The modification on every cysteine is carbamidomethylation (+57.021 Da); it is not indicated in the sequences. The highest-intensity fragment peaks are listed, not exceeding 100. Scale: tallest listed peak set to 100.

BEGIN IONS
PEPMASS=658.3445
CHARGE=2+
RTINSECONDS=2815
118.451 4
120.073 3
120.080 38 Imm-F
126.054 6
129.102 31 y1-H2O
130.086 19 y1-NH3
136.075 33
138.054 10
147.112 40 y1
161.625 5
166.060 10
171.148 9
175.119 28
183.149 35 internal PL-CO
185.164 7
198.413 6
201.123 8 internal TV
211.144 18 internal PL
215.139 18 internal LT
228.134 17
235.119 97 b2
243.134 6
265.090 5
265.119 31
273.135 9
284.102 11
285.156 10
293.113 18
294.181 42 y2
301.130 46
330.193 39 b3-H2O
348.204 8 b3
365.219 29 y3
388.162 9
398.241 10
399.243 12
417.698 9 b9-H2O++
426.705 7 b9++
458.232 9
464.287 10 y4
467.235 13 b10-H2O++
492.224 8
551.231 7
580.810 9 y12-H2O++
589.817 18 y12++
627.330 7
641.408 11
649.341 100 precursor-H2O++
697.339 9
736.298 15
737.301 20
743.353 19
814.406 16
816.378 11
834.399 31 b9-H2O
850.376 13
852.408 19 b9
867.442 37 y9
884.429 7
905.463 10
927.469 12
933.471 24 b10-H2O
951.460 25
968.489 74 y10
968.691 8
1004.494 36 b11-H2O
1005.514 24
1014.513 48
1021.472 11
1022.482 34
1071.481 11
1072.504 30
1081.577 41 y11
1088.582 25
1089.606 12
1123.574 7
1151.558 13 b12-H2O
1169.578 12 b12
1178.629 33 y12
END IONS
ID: HPLTGGGMTVAFK (0.99)
Modifications: none; Elemental formula: C59H94N16O16S; Theoretical neutral mass: 1314.6754 Da; Error: -0.8 ppm; Matched intensity: 56%; Cleavages seen: 8 of 12; Protein: Squalene monooxygenase (SQLE, Q14534); Location: 414-426; Species: Homo sapiens; Measured neutral mass: 1314.674 Da; Residues whose order the peaks leave open: G5-T9

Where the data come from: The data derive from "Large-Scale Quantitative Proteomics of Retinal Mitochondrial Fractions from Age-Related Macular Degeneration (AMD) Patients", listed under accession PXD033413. The sample originates from Homo sapiens. Sample details: material: retinal pigment epithelium, organelle-enriched fraction; clinical group: no AMD (Minnesota Grading System stage 1). The digest was prepared with trypsin. Recorded on Orbitrap Fusion Lumos.